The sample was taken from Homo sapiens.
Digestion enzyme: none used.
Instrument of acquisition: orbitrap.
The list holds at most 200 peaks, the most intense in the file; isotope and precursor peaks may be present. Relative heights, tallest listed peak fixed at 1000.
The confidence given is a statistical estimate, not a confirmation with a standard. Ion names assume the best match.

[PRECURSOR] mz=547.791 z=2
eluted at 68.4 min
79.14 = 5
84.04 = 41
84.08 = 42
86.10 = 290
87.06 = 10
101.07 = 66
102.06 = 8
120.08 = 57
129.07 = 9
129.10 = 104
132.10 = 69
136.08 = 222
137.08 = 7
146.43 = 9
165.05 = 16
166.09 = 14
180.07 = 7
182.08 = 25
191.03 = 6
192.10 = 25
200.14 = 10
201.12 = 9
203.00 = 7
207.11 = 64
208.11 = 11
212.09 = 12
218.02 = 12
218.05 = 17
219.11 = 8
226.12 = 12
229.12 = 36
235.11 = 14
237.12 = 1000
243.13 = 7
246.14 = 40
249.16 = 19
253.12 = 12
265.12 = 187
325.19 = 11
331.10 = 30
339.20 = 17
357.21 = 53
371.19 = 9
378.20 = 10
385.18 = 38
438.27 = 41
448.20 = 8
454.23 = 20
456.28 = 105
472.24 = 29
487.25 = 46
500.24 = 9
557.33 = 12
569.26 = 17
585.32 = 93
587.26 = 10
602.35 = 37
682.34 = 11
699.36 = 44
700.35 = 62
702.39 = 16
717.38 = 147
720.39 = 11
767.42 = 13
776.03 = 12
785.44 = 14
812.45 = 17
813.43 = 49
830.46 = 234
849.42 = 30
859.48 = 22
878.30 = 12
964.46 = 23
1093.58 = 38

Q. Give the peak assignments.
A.
84.04,immonium E-H2O
84.08,immonium K-NH3
86.10,immonium L/I
87.06,immonium N
102.06,immonium E
132.10,y1+
136.08,immonium Y
137.08,immonium Y isotope
229.12,y2-NH3+
237.12,a2+
246.14,y2+
265.12,b2+
357.21,int LDK
378.20,b3+
456.28,int LDKV
472.24,int DKVE
585.32,y5-NH3+
602.35,y5+
699.36,y6-H2O+
700.35,y6-NH3+
702.39,b6-H2O+
717.38,y6+
720.39,b6+
812.45,y7-H2O+
813.43,y7-NH3+
830.46,y7+

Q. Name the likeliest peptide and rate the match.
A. TYLDKVENI
P(correct): 99%

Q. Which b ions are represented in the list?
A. b2, b3 and b6.

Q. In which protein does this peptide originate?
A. Antiviral innate immune response effector IFIT1 (IFIT1, P09914), residues 116 to 124.